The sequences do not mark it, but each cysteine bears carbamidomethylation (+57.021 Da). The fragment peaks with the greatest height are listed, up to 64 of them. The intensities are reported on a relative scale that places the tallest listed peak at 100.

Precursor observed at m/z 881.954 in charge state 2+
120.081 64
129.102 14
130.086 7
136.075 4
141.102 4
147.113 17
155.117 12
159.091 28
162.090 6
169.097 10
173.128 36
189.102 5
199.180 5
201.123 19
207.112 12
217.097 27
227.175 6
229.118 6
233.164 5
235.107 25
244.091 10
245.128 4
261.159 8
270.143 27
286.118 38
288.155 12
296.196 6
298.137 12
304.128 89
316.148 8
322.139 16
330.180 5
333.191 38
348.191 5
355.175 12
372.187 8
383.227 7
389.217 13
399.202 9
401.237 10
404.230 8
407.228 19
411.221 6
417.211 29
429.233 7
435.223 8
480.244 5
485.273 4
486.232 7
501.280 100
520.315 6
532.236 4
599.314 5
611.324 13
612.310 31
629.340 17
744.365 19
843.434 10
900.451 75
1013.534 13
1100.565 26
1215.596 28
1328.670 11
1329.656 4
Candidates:
1. FSSILDSIGVDQPAWK: 0.99
Modifications: none; Chemical formula: C81H123N19O25; Calculated monoisotopic mass: 1761.8938 Da; Backbone bonds with an ion: 14 of 15; Source protein: Carbamoyl phosphate synthase arginine-specific large chain (DASC09_018130, A0AAV5QI21); Location: 720-735
Marked peaks: 147.113 -> y(1)+, 333.191 -> y(2)+, 404.230 -> y(3)+, 501.280 -> y(4)+, 629.340 -> y(5)+, 744.365 -> y(6)+, 843.434 -> y(7)+, 900.451 -> y(8)+, 1013.534 -> y(9)+, 1100.565 -> y(10)+, 1215.596 -> y(11)+, 1328.670 -> y(12)+, 235.107 -> b(2)+, 322.139 -> b(3)+, 435.223 -> b(4)+, 129.102 -> y(1)-H2O+, 130.086 -> y(1)-NH3+, 612.310 -> y(5)-NH3+, 217.097 -> b(2)-H2O+, 304.128 -> b(3)-H2O+, 417.211 -> b(4)-H2O+, 207.112 -> a(2)+, 407.228 -> a(4)+, 141.102 -> internal PA-CO, 169.097 -> internal PA, 173.128 -> internal SI-CO, 199.180 -> internal IL-CO, 201.123 -> internal SI, 227.175 -> internal IL, 229.118 -> internal LD, 244.091 -> internal DQ, 270.143 -> internal SSI-H2O, 288.155 -> internal SSI, 298.137 -> internal LDS-H2O, 316.148 -> internal LDS, 355.175 -> internal PAW, 401.237 -> internal SSIL, 429.233 -> internal SILD, 120.081 -> imm. F, 159.091 -> imm. W

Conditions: Protease for the digest: trypsin. Which instrument? Q Exactive. Fragment m/z values are singly charged equivalents where a charge could be assigned, and as recorded otherwise.